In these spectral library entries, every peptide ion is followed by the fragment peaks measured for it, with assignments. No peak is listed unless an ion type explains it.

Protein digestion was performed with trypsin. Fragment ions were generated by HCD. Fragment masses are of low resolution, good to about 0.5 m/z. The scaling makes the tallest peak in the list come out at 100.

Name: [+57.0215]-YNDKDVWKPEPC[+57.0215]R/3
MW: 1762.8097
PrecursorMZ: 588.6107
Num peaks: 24
136.04 10 Y immonium
159.07 13 W immonium
175.10 6 y1+
193.11 53 a1+
329.62 4 y5++
415.17 12 y3-NH3+
432.19 38 y3+
450.13 4 b3+
543.16 2 y4-H2O+
561.21 8 y4+
658.28 100 y5+
659.25 27 y5+ isotope
675.25 4 b5-H2O+
693.27 13 b5+
694.20 5 b5+ isotope
772.33 5 y12++
786.36 10 y6+
787.37 4 y6+ isotope
792.27 6 b6+
793.28 4 b6+ isotope
972.42 8 y7+
973.47 6 y7+ isotope
1071.56 5 y8+
1072.54 2 y8+ isotope
Probability correct: 90%

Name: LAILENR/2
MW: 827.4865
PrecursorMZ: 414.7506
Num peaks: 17
157.09 80 a2+ or y1-H2O+
175.09 35 y1+
185.15 42 b2+
272.14 31 y2-NH3+
289.12 60 y2+
298.17 8 b3+
401.11 10 y3-NH3+
418.18 46 y3+
419.21 3 y3+ isotope
514.26 15 y4-NH3+
531.24 100 y4+
532.22 17 y4+ isotope
627.33 9 y5-NH3+
644.35 80 y5+
645.31 14 y5+ isotope
698.35 3 y6-NH3+
715.38 58 y6+
Probability correct: 99%

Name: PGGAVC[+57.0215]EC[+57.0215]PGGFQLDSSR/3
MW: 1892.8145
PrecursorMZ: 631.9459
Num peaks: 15
155.13 32 b2+
194.06 29 b3-H2O+
211.94 41 b3+
262.11 46 y2+
331.13 40 y3-H2O+
349.15 80 y3+
382.10 67 b5+
464.25 37 y4+
542.10 54 b6+
577.31 100 y5+
659.36 44 b13++
671.34 29 b7+
705.14 59 y6+
1063.43 93 y10+
1064.41 64 y10+ isotope
Probability correct: 99%

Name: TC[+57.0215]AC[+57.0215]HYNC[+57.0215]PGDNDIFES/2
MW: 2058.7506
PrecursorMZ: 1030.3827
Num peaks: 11
262.08 31 b2+
477.21 17 y4-H2O+
630.12 24 b5+
707.26 16 y6-NH3+
793.25 35 b6+
889.34 21 b7-H2O+
907.33 52 b7+
1050.36 26 b8-NH3+
1067.35 100 b8+
1068.47 13 b8+ isotope
1565.48 18 b13+
Probability correct: 99%